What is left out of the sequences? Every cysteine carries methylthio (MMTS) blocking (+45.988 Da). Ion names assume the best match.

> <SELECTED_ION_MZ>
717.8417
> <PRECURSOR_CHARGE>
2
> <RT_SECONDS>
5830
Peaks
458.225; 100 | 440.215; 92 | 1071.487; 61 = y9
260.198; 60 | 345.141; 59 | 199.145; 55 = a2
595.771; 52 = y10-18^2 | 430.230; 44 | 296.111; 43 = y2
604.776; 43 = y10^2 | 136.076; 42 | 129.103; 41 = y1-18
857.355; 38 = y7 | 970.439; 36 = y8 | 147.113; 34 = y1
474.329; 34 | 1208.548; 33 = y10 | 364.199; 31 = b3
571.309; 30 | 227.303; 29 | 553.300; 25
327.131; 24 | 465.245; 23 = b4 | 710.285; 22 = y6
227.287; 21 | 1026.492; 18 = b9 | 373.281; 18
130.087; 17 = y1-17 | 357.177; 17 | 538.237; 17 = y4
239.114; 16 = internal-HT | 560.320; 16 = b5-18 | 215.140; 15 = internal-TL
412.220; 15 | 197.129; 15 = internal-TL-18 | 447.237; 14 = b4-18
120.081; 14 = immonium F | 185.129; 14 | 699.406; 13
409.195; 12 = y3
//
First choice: [Delta:H(2)C(2)]-SLHTLFGDELCK
Conf.: 0.80

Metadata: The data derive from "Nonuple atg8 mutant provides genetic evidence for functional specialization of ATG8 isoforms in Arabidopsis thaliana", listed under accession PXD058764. This one is from Arabidopsis thaliana. The proteins were cleaved with trypsin. Mass spectrometer: Orbitrap Exploris 480. Fragmentation method: HCD.